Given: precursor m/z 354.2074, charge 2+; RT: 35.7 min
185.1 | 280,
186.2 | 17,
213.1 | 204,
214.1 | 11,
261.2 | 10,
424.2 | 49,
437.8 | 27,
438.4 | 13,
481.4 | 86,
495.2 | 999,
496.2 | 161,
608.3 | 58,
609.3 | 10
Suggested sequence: VIAYGGK [0.99]
Chemical formula: C33H54N8O9 | Calculated monoisotopic mass: 706.4014 Da | Precursor error: -1.6 ppm | Explained intensity: 92% | Backbone bonds with an ion: 4 of 6 | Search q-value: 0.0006 | Observed mass: 706.400 Da | Order taken from the database: G5-K7
Peaks accounted for: y5 495.2, a2 185.1, b2 213.1, y5 13C 496.2, y6 608.3, y4 424.2, y3 261.2, y6 13C 609.3

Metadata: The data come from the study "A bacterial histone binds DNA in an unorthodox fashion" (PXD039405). The study tests whether the histone-fold protein Bd0055 is an abundant chromatin component in the predatory bacterium Bdellovibrio bacteriovorus. Label-free proteomics was done on whole cell extracts of attack-phase cells and on sucrose-gradient fractions (soluble top fraction versus nucleoid fraction) to measure protein abundance and nucleoid enrichment. This deposit holds whole cell extract runs and top-fraction runs, each in duplicate. Conditions of this sample: organism: Bdellovibrio bacteriovorus; material: cells; extract: sucrose gradient top fraction (soluble cytosolic proteins); method: LTQ Orbitrap Velos, CID, 120 min stepped gradient. Proteins were subjected to digestion with trypsin. Note that fragmentation was by CID. Fragment m/z values are accurate only to about 0.5.